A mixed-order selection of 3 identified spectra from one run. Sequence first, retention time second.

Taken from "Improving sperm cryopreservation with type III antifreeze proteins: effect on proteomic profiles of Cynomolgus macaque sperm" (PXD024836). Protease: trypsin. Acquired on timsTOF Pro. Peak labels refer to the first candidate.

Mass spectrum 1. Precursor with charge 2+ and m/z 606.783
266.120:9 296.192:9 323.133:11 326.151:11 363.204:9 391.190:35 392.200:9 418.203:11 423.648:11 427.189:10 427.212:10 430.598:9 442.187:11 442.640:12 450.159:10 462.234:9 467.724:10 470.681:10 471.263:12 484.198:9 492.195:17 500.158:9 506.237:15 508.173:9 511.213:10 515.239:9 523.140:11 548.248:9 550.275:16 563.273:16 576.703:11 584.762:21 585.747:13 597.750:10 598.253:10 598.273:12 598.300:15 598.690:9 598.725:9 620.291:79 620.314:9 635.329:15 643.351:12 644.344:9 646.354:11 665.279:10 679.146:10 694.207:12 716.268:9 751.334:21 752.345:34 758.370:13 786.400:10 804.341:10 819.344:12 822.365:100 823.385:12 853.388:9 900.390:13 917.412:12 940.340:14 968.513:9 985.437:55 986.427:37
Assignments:
  563.273 y5
  620.291 y6 +G
  822.365 y8 +AM
  985.437 y9 +Y
  391.190 b3 +NLY
  462.234 b4 +A
  751.334 b7 +MGT
  804.341 y8-18
  363.204 a3
  598.273 precursor-17^2
Best hit: NLYAMGTSAER
Probability: 99%
Eluted at 16.3 min

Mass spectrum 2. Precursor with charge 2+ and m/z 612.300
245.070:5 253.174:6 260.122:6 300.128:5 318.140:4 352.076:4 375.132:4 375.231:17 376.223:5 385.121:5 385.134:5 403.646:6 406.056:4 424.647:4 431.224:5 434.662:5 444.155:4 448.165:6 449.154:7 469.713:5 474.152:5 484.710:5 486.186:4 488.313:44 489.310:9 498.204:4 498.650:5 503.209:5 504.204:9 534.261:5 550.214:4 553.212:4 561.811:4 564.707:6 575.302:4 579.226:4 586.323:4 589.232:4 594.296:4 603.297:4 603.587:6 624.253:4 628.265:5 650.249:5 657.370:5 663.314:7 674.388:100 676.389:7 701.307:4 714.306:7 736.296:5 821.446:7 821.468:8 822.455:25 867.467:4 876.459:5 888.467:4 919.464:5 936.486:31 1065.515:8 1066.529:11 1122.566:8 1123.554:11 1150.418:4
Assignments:
  375.231 y3 +LSR
  488.313 y4 +I
  674.388 y5 +W
  821.468 y6 +F
  936.486 y7 +D
  1122.566 y9 +GE
  550.214 b5
  736.296 b6 +W
  657.370 y5-17
  919.464 y7-17
  385.134 b4-18
  260.122 a3
  603.297 precursor-18^2
Best hit: TGEDFWILSR
Probability: 99%
Eluted at 54.5 min

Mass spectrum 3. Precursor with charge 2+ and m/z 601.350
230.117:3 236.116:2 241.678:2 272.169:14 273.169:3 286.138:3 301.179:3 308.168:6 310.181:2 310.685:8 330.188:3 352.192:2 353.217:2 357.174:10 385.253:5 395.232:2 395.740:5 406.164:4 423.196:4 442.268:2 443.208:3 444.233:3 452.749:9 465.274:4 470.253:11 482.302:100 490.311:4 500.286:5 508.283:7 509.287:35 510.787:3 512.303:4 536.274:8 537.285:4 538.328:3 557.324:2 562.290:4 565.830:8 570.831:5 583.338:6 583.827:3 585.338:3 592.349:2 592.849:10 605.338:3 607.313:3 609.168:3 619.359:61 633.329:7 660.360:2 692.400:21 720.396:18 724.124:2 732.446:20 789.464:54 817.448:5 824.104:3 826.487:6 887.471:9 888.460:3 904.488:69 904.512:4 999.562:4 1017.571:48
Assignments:
  272.169 y2 +PR
  385.253 y3 +L
  482.302 y4 +P
  619.359 y5 +H
  310.181 y5^2
  732.446 y6 +L
  789.464 y7 +G
  395.232 y7^2
  904.488 y8 +D
  452.749 y8^2
  1017.571 y9 +L
  509.287 y9^2
  565.830 y10^2 +L
  470.253 b5
  583.338 b6 +L
  720.396 b7 +H
  817.448 b8 +P
  465.274 y4-17
  887.471 y8-17
  444.233 y8-17^2
  999.562 y9-18
  500.286 y9-18^2
  557.324 y10-17^2
  692.400 a7
  592.349 precursor-18^2
  286.138 LDG internal
  308.168 GLH internal
  423.196 DGLH internal
Best hit: ALLDGLHPLPR
Probability: 99%
Eluted at 49.4 min